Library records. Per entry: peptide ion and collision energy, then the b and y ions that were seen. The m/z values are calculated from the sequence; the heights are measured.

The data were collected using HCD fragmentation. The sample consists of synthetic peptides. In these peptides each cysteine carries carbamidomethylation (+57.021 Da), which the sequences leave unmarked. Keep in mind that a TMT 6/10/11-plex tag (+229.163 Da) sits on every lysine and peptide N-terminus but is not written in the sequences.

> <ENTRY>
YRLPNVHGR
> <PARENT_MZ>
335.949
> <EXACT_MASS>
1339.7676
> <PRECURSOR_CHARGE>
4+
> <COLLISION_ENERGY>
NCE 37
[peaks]
275.171[100] b2²⁺
232.140[80] y2
369.199[44] y3
175.119[32] y1
437.261[29] b5²⁺
185.103[21] y3²⁺
331.713[15] b3²⁺
393.234[15] b1
582.311[9] y5
873.514[8] b5
380.239[7] b4²⁺
468.268[7] y4
549.335[6] b2
679.363[3] y6
759.471[2] b4
234.638[1] y4²⁺
340.185[1] y6²⁺
662.419[1] b3

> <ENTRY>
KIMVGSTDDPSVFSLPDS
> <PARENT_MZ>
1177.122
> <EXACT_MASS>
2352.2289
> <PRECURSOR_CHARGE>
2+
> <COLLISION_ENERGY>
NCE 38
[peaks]
703.392[100] b9²⁺
795.434[32] b11²⁺
318.130[25] y3
1405.776[14] b9
587.428[12] b1
751.918[12] b10²⁺
831.553[9] b3
930.621[9] b4
700.512[7] b2
844.968[6] b12²⁺
1290.749[6] b8
431.214[3] y4
987.643[3] b5
1074.675[3] b6
221.077[2] y2
918.503[2] b13²⁺
1175.722[1] b7

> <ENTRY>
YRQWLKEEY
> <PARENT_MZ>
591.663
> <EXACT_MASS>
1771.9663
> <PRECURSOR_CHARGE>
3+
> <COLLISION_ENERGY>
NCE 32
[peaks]
797.424[100] y4
910.508[61] y5
275.171[39] b2²⁺
182.081[33] y1
1096.588[33] y6
339.200[22] b3²⁺
549.335[22] b2
976.557[22] b5
432.240[17] b4²⁺
796.453[17] b8²⁺
1224.646[17] y7
690.877[11] y8²⁺
863.473[11] b4

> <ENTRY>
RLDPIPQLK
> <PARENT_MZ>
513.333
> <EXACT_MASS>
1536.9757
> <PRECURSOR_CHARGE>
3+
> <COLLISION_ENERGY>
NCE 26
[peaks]
307.695[100] b3²⁺
924.608[26] y6
357.739[24] y4²⁺
714.471[23] y4
412.763[19] b5²⁺
824.519[9] b5
489.360[7] y2
614.382[6] b3
376.276[5] y1
525.319[3] b7²⁺
617.418[3] y3
356.221[2] b4²⁺
461.290[2] b6²⁺
462.808[1] y6²⁺
581.861[1] b8²⁺

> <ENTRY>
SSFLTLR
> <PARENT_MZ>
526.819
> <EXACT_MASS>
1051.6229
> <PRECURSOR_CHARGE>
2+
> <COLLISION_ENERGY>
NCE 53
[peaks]
175.119[100] y1
551.303[76] b3
404.234[68] b2
664.387[22] b4
317.202[21] b1
288.203[9] y2
389.251[6] y3
502.335[4] y4
649.403[3] y5
765.434[3] b5
736.435[2] y6